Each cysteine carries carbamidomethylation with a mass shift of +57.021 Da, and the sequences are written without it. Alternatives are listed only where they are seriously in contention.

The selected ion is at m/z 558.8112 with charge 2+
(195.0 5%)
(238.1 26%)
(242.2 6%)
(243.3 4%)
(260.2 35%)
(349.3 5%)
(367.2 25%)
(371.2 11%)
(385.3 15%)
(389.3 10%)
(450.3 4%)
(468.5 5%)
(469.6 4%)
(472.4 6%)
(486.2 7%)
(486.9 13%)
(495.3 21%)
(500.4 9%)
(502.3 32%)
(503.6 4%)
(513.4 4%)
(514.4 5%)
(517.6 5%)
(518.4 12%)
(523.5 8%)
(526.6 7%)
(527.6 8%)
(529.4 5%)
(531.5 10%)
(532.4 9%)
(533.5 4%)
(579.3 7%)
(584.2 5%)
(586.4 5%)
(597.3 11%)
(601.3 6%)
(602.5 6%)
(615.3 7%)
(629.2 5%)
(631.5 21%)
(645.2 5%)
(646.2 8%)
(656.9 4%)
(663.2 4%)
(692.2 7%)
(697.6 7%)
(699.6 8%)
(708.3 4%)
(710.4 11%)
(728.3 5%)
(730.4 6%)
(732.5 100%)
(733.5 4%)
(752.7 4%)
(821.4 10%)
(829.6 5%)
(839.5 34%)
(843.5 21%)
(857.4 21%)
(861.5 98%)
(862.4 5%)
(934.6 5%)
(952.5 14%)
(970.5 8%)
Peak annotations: 260.2 [y2+ +LK] | 389.3 [y3+ +E] | 502.3 [y4+ +L] | 631.5 [y5+ +E] | 732.5 [y6+ +T] | 861.5 [y7+ +E] | 495.3 [y8++ +K] | 385.3 [b3+ +[Formyl]-VKE] | 486.2 [b4+ +T] | 615.3 [b5+ +E] | 857.4 [b7+ +LE] | 970.5 [b8+ +L] | 242.2 [y2-H2O+] | 371.2 [y3-H2O+] | 843.5 [y7-H2O+] | 238.1 [b2-H2O+] | 367.2 [b3-H2O+] | 597.3 [b5-H2O+] | 710.4 [b6-H2O+] | 839.5 [b7-H2O+] | 952.5 [b8-H2O+] | 733.5 [y6+ isotope] | 862.4 [y7+ isotope]
Peptide: [Formyl]-VKETELELK
Match confidence: good
Molecular formula: C49H85N11O18
Precursor error: +0.4 ppm
Share of listed intensity explained: 68%
Bond coverage: 8 of 8
Order not fixed by the main ion series: none

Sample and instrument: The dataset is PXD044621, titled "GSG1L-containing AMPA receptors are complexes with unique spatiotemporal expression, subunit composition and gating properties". Origin (species): Rattus norvegicus. Sample details: material: brain membranes; extract: affinity purified protein complexes, in-gel tryptic digest. Digestion enzyme: trypsin. Recorded on LTQ Orbitrap Elite. Fragments were measured at unit resolution, so match them within 0.5 m/z.